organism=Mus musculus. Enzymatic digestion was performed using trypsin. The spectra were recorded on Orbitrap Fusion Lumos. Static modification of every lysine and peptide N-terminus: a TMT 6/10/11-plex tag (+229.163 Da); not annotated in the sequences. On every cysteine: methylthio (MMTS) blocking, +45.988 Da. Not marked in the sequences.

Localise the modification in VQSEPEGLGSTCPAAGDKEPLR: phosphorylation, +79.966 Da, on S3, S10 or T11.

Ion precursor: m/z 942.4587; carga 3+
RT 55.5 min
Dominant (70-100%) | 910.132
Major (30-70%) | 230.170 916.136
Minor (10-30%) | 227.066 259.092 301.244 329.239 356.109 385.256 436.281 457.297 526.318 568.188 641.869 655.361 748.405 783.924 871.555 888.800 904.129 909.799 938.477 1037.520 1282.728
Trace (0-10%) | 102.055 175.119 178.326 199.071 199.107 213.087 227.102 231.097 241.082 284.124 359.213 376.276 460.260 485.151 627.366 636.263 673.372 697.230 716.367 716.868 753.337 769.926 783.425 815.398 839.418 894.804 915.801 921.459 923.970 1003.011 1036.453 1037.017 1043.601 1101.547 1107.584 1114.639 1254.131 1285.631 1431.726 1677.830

The modification lies on S3, hence VQS(ph)EPEGLGSTCPAAGDKEPLR. b7 at 1036.453, y18^2 at 1037.017 and y19^2 at 1101.547 can be explained by S3 but not by S10. Agreement with b7 at 1036.453, y18^2 at 1037.017 and y19^2 at 1101.547 is found for S3 but not for T11.

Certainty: near certain
Peak identities: {"y1": 175.119, "y3": 385.256, "y5": 871.555, "y5^2": 436.281, "y7": 1043.601, "y8": 1114.639, "y10": 1282.728, "y10^2": 641.869, "y11": 1431.726, "y11^2": 716.367, "y16^2": 923.970, "y18^2": 1037.017, "y19^2": 1101.547, "b1": 329.239, "b2": 457.297, "b4": 753.337, "b7": 1036.453, "b3-H3PO4": 526.318, "b4-H3PO4": 655.361, "b7-H3PO4": 938.477, "a1": 301.244, "parent-H3PO4^3": 909.799, "internal PEG": 284.124, "imm E": 102.055, "cleaved tag": 230.170, "y11^2 iso1": 716.868, "y18^2 iso1": 1037.520}